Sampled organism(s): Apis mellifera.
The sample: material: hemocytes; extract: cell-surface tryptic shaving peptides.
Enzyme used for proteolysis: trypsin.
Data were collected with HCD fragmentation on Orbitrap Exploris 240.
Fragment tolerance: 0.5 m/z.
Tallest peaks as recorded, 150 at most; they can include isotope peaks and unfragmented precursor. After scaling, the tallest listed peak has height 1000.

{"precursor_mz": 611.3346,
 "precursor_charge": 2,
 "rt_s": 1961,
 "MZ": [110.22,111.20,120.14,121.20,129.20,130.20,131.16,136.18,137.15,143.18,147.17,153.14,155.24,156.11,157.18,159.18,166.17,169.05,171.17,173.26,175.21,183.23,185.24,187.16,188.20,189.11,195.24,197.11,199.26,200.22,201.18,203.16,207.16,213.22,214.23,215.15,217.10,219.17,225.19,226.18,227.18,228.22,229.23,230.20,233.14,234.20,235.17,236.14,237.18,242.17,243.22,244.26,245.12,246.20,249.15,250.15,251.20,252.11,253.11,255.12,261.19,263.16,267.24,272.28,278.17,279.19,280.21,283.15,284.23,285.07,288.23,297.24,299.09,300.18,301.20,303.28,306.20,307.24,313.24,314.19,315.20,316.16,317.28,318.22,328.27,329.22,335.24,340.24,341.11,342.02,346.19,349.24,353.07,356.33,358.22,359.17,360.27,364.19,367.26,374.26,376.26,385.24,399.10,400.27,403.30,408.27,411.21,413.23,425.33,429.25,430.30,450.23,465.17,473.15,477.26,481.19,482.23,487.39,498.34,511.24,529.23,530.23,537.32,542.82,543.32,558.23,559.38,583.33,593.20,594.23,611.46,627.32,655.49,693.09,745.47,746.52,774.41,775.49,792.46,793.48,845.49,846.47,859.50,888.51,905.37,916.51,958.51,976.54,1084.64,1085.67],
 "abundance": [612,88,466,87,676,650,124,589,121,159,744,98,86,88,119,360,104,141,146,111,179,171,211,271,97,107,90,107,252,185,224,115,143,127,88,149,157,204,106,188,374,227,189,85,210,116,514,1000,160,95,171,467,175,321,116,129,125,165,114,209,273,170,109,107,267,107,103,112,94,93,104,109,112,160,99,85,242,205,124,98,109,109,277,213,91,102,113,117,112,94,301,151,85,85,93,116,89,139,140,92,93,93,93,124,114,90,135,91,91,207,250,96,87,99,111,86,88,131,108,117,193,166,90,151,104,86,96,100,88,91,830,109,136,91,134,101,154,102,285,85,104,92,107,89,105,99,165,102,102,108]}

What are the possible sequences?
HPELWEIAVK [confident, 99%]

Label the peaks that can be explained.
129.20 y_1-H2O, 147.17 y_1, 159.18 imm W, 207.16 a_2, 235.17 b_2, 246.20 y_2, 317.28 y_3, 346.19 b_3-H2O, 364.19 b_3, 430.30 y_4, 477.26 b_4, 559.38 y_5, 745.47 y_6, 774.41 b_6-H2O, 792.46 b_6, 793.48 b_6+i, 958.51 b_8-H2O, 976.54 b_8, 1084.64 y_9

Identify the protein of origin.
Glutathione S-transferase 1-1 (LOC725942, A0A7M7L334), residues 192 to 201.

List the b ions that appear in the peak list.
b2, b3, b4, b6 and b8.

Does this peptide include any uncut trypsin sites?
No, none.

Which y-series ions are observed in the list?
y1, y2, y3, y4, y5, y6 and y9.